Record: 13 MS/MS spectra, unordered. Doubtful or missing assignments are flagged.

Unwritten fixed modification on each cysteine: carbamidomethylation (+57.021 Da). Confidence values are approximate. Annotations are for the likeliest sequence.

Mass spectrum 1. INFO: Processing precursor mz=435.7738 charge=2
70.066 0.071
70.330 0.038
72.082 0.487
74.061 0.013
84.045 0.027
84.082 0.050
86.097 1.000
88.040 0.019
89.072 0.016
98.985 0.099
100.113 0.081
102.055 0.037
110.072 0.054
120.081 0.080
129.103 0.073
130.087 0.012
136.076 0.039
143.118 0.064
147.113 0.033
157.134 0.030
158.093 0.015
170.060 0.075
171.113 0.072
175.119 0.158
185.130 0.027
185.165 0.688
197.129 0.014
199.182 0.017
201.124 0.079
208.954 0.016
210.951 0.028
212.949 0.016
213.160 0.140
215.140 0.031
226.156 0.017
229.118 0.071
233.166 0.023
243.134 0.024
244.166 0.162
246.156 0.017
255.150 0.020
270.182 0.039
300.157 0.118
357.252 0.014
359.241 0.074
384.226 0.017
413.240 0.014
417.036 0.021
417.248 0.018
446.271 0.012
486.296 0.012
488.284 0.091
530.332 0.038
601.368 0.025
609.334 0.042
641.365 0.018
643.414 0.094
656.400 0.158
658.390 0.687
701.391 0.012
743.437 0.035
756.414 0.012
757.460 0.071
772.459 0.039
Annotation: y1 (175.119), y2 (246.156), y3 (359.241), y4 (488.284), y5 (601.368), y6 (658.390), y7 (757.460), b2 (213.160), b3 (270.182), y1-NH3 (158.093), y6-NH3 (641.365), a2 (185.165), internal GI-CO (143.118), internal IA-CO (157.134), internal GI (171.113), internal IA (185.130), internal IE-CO (215.140), internal IE (243.134), internal GIE (300.157), internal GIEI (413.240), immonium V (72.082), immonium E-H2O (84.045), immonium L/I (86.097), immonium E (102.055)
ID: LVGIEIAR (0.99)
Formula: C39H71N11O11
Bond coverage: 7 of 7
Neutral mass: 869.533 Da

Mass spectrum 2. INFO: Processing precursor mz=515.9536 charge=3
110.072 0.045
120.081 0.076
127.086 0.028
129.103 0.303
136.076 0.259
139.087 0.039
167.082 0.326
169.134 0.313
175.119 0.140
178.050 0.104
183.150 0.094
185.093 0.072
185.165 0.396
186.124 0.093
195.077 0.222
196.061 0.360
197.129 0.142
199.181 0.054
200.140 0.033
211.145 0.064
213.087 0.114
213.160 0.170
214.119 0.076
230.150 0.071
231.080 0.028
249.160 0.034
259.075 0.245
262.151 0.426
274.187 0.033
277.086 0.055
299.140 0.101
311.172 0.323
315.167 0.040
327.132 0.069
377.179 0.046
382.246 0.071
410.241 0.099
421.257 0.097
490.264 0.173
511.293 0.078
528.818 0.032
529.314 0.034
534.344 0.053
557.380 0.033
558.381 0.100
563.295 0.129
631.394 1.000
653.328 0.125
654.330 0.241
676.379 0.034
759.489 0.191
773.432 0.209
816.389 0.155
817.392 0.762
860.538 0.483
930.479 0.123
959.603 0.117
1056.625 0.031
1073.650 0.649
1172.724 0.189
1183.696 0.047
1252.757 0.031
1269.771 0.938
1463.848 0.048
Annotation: y1 (175.119), y2 (274.187), y3 (421.257), y4 (534.344), y5 (631.394), y6 (759.489), y7 (860.538), y8 (959.603), y9 (1073.650), y10 (1172.724), y11 (1269.771), b2 (277.086), y9-NH3 (1056.625), y9-NH3++ (528.818), b2-CH4SO (213.087), b2-H2O (259.075), precursor++ (773.432), internal PVN (311.172), internal NVT (315.167), internal PVNV (410.241), immonium F (120.081)
ID: EM[+15.9949]PVNVTKPIFVR (0.99)
Formula: C70H116N18O19S
Bond coverage: 11 of 12
Protein match: Aminomethyltransferase (gcvT, A0ABD0C0W8)
Neutral mass: 1544.839 Da

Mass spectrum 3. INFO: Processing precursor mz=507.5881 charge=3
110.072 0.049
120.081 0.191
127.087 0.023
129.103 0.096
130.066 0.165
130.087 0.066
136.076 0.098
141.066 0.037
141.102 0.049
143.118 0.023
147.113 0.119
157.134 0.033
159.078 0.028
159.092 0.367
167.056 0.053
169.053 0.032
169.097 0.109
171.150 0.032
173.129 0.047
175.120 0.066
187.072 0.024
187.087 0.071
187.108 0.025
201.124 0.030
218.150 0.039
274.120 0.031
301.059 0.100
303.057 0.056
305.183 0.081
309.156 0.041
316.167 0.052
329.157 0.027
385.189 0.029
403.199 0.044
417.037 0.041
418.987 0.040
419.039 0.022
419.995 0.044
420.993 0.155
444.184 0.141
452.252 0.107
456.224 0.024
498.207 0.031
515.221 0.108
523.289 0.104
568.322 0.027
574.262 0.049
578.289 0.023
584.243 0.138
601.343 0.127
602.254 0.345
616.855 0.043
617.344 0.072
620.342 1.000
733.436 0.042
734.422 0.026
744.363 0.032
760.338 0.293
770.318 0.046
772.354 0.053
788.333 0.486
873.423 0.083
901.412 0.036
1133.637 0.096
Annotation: y1 (147.113), y2 (218.150), y3 (305.183), y4 (452.252), y5 (523.289), y6 (620.342), b3 (329.157), b4 (444.184), b5 (515.221), b6 (602.254), b7 (788.333), b8 (901.412), y1-H2O (129.103), y1-NH3 (130.087), y2-NH3 (201.124), b6-H2O (584.243), b7-H2O (770.318), a6 (574.262), a7 (760.338), a8 (873.423), internal AS-H2O (141.066), internal PA-CO (141.102), internal AS (159.078), internal PA (169.097), internal DA (187.072), internal SW (274.120), internal PAF (316.167), internal PAFS (403.199), immonium F (120.081), immonium W (159.092)
ID: RGDDASWLPAFSAK (0.99)
Formula: C68H101N19O21
Bond coverage: 11 of 13
Protein match: Aldo/keto reductase family oxidoreductase (HWQ14_17525, A0A7H8UHH3)
Neutral mass: 1519.742 Da

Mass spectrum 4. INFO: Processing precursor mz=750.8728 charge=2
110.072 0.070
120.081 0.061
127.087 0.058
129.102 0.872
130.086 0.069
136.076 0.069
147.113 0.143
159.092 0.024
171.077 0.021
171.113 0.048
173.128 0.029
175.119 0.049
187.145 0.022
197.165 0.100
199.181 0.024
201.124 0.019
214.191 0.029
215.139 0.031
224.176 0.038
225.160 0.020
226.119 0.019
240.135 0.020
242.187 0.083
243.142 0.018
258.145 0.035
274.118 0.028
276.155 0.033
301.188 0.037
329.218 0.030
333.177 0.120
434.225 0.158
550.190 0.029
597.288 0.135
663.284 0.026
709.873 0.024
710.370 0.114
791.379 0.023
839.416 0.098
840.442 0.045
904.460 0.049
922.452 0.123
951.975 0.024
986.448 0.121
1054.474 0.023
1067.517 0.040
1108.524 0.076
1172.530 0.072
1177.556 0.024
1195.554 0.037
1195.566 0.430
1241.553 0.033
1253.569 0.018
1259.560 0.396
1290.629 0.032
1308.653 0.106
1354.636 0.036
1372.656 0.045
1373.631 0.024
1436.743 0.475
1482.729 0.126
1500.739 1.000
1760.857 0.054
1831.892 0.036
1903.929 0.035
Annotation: y1 (147.113), y2 (276.155), y3 (333.177), y4 (434.225), y5 (597.288), y6 (710.370), y7 (839.416), y8 (986.448), y9 (1172.530), y10 (1259.560), y11 (1372.656), b2 (242.187), b3 (329.218), b6 (791.379), b7 (904.460), b8 (1067.517), b11 (1354.636), y1-H2O (129.102), y1-NH3 (130.086), y2-H2O (258.145), y8-CH4SO (922.452), y9-CH4SO (1108.524), y10-CH4SO (1195.566), y10-H2O (1241.553), y11-CH4SO (1308.653), b2-H2O (224.176), b2-NH3 (225.160), b11-CH4SO (1290.629), a2 (214.191), precursor (1500.739), immonium Y (136.076), immonium W (159.092)
ID: KISWM[+15.9949]EIYTGEK (0.99)
Formula: C68H105N15O21S
Bond coverage: 11 of 11
Neutral mass: 1499.731 Da

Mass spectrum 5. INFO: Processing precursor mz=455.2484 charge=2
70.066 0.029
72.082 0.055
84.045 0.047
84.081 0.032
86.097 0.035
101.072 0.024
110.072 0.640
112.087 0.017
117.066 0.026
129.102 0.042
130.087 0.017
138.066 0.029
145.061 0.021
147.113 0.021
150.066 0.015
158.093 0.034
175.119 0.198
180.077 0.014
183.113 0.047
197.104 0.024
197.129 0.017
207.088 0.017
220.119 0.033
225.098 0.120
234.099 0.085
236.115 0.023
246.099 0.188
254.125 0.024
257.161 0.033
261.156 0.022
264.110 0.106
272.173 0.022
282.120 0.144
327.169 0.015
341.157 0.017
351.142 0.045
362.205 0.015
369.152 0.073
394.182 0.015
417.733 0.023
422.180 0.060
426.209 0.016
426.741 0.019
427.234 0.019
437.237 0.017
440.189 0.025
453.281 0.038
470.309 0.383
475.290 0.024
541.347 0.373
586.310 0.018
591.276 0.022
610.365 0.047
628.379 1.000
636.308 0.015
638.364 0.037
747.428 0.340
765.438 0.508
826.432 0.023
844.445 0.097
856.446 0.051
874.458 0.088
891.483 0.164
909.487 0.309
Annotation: y1 (175.119), y4 (470.309), y5 (541.347), y6 (628.379), y7 (765.438), y8++ (426.741), b2 (145.061), b3 (282.120), b4 (369.152), b5 (440.189), b7 (636.308), y1-NH3 (158.093), y2-NH3 (257.161), y4-NH3 (453.281), y6-H2O (610.365), y7-H2O (747.428), y8-H2O++ (417.733), b3-H2O (264.110), b4-H2O (351.142), b5-H2O (422.180), a2 (117.066), a3 (254.125), a4 (341.157), precursor (909.487), internal SH-CO (197.104), internal PV (197.129), internal SH-H2O (207.088), internal SH (225.098), immonium P (70.066), immonium V (72.082), immonium H (110.072), immonium R-NH3 (112.087)
ID: GSHSAPVVR (0.99)
Formula: C38H64N14O12
Bond coverage: 7 of 8
Protein match: 5-keto-4-deoxy-D-glucarate aldolase (garL, A0ABD0BRE5)
Neutral mass: 908.482 Da

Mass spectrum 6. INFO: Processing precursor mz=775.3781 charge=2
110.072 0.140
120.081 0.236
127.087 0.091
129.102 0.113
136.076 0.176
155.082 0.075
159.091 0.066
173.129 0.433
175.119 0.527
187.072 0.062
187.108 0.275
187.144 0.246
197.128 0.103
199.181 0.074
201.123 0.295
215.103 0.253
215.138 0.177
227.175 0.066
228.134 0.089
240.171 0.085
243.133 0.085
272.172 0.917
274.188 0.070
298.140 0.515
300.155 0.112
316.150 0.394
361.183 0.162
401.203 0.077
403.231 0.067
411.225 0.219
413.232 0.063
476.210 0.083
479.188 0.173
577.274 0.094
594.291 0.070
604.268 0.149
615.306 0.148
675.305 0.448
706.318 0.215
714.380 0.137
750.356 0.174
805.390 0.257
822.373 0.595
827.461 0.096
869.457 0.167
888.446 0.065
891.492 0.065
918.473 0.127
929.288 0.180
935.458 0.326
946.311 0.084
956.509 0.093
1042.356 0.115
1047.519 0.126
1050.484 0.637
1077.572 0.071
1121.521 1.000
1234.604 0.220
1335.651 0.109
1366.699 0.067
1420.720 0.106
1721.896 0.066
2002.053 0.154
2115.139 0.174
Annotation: y1 (175.119), y3 (361.183), y4 (476.210), y5 (604.268), y6 (675.305), y7 (822.373), y8 (935.458), y9 (1050.484), y10 (1121.521), y11 (1234.604), y12 (1335.651), b2 (215.103), b3 (316.150), b3-H2O (298.140), b4-H2O (411.225), a2 (187.108), internal VT-CO (173.129), internal AD (187.072), internal TI-CO (187.144), internal TI-H2O (197.128), internal VT (201.123), internal TI (215.138), internal IAD (300.155), internal TIAD (401.203), immonium F (120.081)
ID: DVTIADLFAQDADR (0.99)
Formula: C66H104N18O25
Bond coverage: 11 of 13
Protein match: Glucose-6-phosphate isomerase (pgi, A0A7H8UA80)
Neutral mass: 1548.742 Da

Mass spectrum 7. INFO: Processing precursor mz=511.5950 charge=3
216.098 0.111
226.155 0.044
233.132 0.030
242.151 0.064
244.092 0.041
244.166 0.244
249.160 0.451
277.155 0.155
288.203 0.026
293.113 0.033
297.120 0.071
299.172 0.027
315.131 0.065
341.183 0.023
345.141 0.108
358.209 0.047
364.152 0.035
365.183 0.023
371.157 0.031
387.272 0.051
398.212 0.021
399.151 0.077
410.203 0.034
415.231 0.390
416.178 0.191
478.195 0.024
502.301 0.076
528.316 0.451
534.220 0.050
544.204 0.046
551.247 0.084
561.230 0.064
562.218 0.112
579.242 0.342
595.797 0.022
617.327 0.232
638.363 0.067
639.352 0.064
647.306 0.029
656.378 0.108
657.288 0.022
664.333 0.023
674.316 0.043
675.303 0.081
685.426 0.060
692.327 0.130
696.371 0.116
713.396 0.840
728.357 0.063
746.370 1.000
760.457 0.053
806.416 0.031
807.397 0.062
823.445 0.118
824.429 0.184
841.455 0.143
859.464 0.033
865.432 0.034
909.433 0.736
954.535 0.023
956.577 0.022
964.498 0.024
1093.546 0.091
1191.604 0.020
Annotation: y2 (244.166), y3 (358.209), y4 (415.231), y5 (528.316), y6 (656.378), y7 (713.396), y8 (841.455), y9 (954.535), b2 (216.098), b3 (345.141), b4 (416.178), b5 (579.242), b6 (692.327), y2-H2O (226.155), y3-NH3 (341.183), y6-NH3 (639.352), y7-NH3 (696.371), y8-NH3 (824.429), b4-NH3 (399.151), b5-H2O (561.230), b5-NH3 (562.218), b6-H2O (674.316), b6-NH3 (675.303), a5 (551.247), a6 (664.333), internal LQ (242.151), internal NE (244.092), internal YL-CO (249.160), internal YL (277.155), internal NEA-H2O (297.120), internal LQG (299.172), internal NEA (315.131), internal EAY (364.152), internal NEAY (478.195)
ID: TNEAYLQGQLGNPK (0.99)
Formula: C66H105N19O23
Bond coverage: 11 of 13
Neutral mass: 1531.763 Da

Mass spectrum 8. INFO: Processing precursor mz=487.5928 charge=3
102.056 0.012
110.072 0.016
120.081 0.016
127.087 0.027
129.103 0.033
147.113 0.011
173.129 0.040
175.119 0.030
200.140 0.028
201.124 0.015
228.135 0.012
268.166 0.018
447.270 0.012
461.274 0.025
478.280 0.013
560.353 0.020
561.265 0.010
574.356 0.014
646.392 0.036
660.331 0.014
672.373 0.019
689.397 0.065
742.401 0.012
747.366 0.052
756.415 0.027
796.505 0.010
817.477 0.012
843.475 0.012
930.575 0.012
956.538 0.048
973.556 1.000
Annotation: y1 (147.113), y5 (461.274), y6 (574.356), y1-H2O (129.103), y8-H2O (756.415), immonium E (102.056)
ID: AGKAETEEAIAAATK (0.60)
Neutral mass: 1459.757 Da

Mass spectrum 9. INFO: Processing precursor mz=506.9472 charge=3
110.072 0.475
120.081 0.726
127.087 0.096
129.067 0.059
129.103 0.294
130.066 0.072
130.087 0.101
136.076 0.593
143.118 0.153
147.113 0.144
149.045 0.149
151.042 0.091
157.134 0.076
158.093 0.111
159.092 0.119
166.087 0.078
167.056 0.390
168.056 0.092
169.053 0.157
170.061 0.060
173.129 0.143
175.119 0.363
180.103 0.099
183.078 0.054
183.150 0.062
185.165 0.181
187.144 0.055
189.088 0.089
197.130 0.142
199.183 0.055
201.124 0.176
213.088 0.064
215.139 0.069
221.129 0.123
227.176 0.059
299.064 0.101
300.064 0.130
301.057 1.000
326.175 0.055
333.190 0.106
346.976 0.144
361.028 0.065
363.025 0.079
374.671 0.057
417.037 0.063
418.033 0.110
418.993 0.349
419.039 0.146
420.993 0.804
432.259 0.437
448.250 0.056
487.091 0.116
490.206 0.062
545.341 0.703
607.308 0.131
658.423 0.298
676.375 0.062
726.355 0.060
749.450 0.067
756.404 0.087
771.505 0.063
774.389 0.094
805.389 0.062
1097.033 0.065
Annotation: y1 (175.119), y3 (333.190), y4 (432.259), y5 (545.341), y6 (658.423), y7 (771.505), y1-NH3 (158.093), b2-NH3 (183.078), immonium Y (136.076)
ID: AQEAGYQLLIVTGR (0.90)
Formula: C67H111N19O21
Bond coverage: 6 of 13
Neutral mass: 1517.820 Da

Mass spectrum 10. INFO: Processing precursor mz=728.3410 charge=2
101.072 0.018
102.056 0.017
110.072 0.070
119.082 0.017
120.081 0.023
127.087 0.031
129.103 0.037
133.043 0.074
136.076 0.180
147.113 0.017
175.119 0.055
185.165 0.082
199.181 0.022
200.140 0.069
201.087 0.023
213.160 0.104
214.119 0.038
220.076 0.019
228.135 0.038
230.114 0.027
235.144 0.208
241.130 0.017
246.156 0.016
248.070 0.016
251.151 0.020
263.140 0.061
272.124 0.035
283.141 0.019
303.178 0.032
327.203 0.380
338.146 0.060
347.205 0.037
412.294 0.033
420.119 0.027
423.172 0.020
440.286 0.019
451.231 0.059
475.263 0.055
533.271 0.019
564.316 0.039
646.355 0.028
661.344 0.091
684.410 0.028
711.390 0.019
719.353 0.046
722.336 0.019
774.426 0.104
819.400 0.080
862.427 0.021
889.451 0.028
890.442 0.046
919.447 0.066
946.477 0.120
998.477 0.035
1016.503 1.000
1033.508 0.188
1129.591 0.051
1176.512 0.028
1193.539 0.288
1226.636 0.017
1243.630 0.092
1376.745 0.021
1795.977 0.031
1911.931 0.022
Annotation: y1 (175.119), y2 (246.156), y3 (347.205), y4 (475.263), y5 (661.344), y6 (774.426), y7 (889.451), y8 (946.477), y9 (1033.508), y10 (1193.539), b2 (263.140), b3 (423.172), y10-NH3 (1176.512), a2 (235.144), internal CSGD (420.119), immonium Q (101.072), immonium C(cam) (133.043), immonium Y (136.076)
ID: YVCSGDLWQTAR (0.99)
Formula: C63H94N18O20S
Bond coverage: 10 of 11
Protein match: DJ-1/PfpI family protein (HWQ14_13695, A0A7H8UFD5)
Neutral mass: 1454.667 Da

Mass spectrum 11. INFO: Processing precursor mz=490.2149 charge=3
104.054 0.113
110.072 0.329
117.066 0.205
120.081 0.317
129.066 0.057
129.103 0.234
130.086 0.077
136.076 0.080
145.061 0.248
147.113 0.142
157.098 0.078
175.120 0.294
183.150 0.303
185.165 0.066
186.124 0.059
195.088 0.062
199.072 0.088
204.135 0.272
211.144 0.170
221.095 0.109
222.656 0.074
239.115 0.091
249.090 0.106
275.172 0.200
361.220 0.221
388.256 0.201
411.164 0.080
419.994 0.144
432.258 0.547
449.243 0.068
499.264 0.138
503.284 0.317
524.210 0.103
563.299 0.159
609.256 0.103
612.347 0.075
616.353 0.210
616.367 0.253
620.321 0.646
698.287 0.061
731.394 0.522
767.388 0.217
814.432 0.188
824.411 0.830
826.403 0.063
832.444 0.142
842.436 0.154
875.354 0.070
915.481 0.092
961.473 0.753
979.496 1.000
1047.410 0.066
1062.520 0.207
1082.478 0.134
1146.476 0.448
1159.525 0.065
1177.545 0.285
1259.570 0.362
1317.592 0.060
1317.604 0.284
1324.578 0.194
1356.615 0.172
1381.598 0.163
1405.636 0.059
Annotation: y1 (175.120), y3 (361.220), y4 (432.258), y5 (563.299), y6 (620.321), y7 (767.388), y8 (824.411), y9 (961.473), y10 (1062.520), y11 (1177.545), y12 (1324.578), y13 (1381.598), b2 (145.061), y11-H2O (1159.525), y13-CH4SO (1317.604), a2 (117.066), internal HG (195.088), internal TH (239.115), internal DTHG (411.164), immonium M (104.054), immonium H (110.072), immonium F (120.081)
ID: SGM[+15.9949]DTHGFGMASVR (0.99)
Formula: C59H93N19O21S2
Bond coverage: 12 of 13
Protein match: 2-amino-3-ketobutyrate coenzyme A ligase (kbl, A0A7H8UBI7)
Neutral mass: 1467.623 Da

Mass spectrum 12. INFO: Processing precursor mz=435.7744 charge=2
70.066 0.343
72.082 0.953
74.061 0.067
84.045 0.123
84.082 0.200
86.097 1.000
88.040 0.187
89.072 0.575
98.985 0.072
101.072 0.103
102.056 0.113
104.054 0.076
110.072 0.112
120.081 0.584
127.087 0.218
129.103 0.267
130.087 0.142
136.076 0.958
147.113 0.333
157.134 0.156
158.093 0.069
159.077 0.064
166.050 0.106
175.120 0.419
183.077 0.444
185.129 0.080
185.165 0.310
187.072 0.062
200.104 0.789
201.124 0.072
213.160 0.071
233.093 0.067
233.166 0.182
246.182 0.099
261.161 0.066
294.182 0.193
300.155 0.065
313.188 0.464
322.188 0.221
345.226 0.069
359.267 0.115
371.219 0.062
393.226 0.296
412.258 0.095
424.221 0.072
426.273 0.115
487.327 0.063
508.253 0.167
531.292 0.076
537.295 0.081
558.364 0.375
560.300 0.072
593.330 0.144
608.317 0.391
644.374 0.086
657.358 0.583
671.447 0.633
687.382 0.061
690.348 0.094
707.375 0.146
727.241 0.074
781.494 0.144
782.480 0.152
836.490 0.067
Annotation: y1 (147.113), y2 (246.182), y3 (359.267), y4 (487.327), y5 (558.364), y6 (671.447), b2 (200.104), b3 (313.188), y1-H2O (129.103), y1-NH3 (130.087), y7-NH3 (782.480), b2-NH3 (183.077), internal AQLV (412.258), internal IAQL (426.273), immonium V (72.082), immonium Q-NH3 (84.045), immonium K-NH3 (84.082), immonium L/I (86.097), immonium Q (101.072)
ID: AQIAQLVK (0.99)
Formula: C39H71N11O11
Bond coverage: 6 of 7
Neutral mass: 869.534 Da

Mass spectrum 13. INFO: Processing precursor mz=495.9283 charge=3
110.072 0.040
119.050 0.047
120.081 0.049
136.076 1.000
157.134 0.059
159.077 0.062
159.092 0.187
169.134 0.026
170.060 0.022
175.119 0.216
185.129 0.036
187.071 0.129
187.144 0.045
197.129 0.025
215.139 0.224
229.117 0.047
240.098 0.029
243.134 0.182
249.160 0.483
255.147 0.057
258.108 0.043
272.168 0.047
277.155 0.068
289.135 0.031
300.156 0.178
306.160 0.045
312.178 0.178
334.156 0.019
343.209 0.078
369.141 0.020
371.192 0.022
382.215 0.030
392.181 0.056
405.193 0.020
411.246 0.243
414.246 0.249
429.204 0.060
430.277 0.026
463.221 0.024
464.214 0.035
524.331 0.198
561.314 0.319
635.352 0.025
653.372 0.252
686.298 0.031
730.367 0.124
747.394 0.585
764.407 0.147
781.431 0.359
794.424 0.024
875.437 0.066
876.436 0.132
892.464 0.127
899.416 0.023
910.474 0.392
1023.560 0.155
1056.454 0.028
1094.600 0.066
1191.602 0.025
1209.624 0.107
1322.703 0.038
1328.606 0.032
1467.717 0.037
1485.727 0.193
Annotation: y1 (175.119), y2 (312.178), y3 (411.246), y4 (524.331), y5 (653.372), y6 (781.431), y7 (910.474), y8 (1023.560), y9 (1094.600), y10 (1209.624), y11 (1322.703), b2 (277.155), b3 (392.181), b4 (463.221), y6-NH3 (764.407), y6-H2O++ (382.215), y7-H2O (892.464), y10-H2O (1191.602), a2 (249.160), internal AL-CO (157.134), internal DA-CO (159.077), internal AL (185.129), internal DA (187.071), internal LE-CO (215.139), internal LD (229.117), internal EQ-H2O (240.098), internal LE (243.134), internal EQ (258.108), internal LDA (300.156), internal LEQ (371.192), immonium H (110.072), immonium Y (136.076)
ID: YLDALEQEIVHR (0.99)
Formula: C66H104N18O21
Bond coverage: 11 of 11
Neutral mass: 1484.763 Da

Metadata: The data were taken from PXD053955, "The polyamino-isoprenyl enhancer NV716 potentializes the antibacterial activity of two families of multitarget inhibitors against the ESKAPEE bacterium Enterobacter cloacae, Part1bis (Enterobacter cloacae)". Derived from Enterobacter cloacae. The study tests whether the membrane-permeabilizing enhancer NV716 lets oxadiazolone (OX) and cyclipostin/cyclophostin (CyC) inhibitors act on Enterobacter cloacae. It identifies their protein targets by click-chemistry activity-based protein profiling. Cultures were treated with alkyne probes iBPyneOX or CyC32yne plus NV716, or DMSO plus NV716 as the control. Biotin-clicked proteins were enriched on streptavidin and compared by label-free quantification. Cells treated overnight with probe plus NV716 were bead-lysed, clicked to desthiobiotin-PEG3-azide and enriched on streptavidin. Proteins ran briefly into a NuPAGE gel and were trypsin digested. LC-MS/MS ran on a Q Exactive Plus with HCD, label-free quantification. Digestion was done with trypsin. Instrument for these spectra: Q Exactive Plus. Processing: isotope clusters collapsed and converted to charge 1; other peaks left as measured.